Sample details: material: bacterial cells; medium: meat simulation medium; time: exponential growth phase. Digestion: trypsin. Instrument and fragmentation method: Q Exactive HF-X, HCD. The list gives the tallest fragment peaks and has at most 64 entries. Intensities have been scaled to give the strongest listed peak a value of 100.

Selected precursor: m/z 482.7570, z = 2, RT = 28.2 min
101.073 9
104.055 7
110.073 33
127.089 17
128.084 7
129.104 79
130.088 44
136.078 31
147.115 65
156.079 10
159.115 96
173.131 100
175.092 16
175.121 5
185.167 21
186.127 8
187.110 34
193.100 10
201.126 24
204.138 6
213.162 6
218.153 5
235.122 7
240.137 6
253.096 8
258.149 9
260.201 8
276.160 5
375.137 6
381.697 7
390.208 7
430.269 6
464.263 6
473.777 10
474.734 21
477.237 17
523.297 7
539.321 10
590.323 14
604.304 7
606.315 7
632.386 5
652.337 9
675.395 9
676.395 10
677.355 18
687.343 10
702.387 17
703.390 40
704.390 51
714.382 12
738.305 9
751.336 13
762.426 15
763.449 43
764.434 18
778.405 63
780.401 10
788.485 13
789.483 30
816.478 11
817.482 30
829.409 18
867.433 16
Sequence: SVTSLSGGEK
Confidence: very strong, 99%
Alternatives: none close
Elemental formula: C39H69N11O17
Monoisotopic mass: 963.4873 Da
Precursor mass error: +12.6 ppm
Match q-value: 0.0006
Organism: Carnobacterium maltaromaticum
Neutral mass: 963.499 Da
Order taken from the database: S1-V2
Marked peaks:
129.104: y1-18
130.088: y1-17
147.115: y1
159.115: a2
187.110: b2
258.149: y2-18
276.160: y2
390.208: y4
477.237: y5
590.323: y6
677.355: y7
778.405: y8
Probable co-eluting peptide: VSQETGFAK [z=2] - y2 218.153, y5 523.297, y6 652.337, y7 780.401, y8 867.433